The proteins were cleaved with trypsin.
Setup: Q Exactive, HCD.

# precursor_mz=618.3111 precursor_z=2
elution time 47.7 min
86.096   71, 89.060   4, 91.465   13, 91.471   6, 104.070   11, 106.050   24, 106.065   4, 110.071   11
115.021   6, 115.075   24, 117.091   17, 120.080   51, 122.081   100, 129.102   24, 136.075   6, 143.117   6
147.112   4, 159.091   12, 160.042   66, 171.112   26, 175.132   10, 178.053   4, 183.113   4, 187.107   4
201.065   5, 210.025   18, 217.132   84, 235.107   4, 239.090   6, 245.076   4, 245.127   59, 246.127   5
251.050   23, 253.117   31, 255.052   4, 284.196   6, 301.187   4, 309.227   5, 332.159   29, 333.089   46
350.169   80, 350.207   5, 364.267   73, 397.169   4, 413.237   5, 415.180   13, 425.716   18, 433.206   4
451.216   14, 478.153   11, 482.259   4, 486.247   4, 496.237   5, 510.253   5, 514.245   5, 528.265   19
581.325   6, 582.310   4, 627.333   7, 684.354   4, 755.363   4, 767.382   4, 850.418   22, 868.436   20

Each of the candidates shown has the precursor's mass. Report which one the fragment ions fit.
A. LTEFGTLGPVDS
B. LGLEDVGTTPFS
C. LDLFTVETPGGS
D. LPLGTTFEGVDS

Answer B: LGLEDVGTTPFS. The matched b and y ions number 1 for A, 10 for B, 1 for C and 1 for D.

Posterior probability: 99%
Fragment matches: 106.050 y(1) | 253.117 y(2) | 350.169 y(3) | 451.216 y(4) | 171.112 b(2) | 284.196 b(3) | 413.237 b(4) | 528.265 b(5) | 627.333 b(6) | 684.354 b(7) | 235.107 y(2)-H2O | 332.159 y(3)-H2O | 433.206 y(4)-H2O | 510.253 b(5)-H2O | 767.382 b(8)-H2O | 868.436 b(9)-H2O | 143.117 a(2) | 415.180 internal GLED | 86.096 L/I immonium | 120.080 F immonium